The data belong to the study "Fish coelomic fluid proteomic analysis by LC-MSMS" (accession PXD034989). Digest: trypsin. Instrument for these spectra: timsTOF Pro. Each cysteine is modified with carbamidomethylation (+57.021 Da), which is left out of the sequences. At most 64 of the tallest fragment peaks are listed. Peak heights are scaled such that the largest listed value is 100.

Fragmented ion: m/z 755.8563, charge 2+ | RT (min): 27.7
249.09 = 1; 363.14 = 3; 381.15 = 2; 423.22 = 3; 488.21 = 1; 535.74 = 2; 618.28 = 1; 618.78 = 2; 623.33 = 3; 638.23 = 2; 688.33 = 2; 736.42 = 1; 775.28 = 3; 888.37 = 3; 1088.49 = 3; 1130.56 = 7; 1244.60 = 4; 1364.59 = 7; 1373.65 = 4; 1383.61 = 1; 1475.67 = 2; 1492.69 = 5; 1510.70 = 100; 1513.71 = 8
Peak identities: {"y3 +FEK": 423.22, "y5 +SI": 623.33, "y6 +I": 736.42, "y9 +PCH": 1130.56, "y10 +N": 1244.60, "y11 +E": 1373.65, "b3 +HEN": 381.15, "b5 +PC": 638.23, "b6 +H": 775.28, "b7 +I": 888.37, "b8 2+ +S": 488.21, "b9 +I": 1088.49, "b10 2+ +F": 618.28, "b11 +E": 1364.59, "b2-H2O": 249.09, "b3-H2O": 363.14, "b9-H2O 2+": 535.74, "prec": 1510.70, "b10 2+ M+1": 618.78}
Candidate: HENPCHISIFEK
Chance of being right: 99%
Runners-up: none close
Modified residues: only the fixed ones
Formula: C66H99N19O20S
Theoretical neutral mass: 1509.7034 Da
Bond coverage: 10 of 11
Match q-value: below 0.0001
From protein: Complement component 6, duplicate 2 (LOC116034818, A0A8D0DE00)
Location: 639-650
Measured neutral mass: 1509.698 Da
Residues whose order the peaks leave open: P4-C5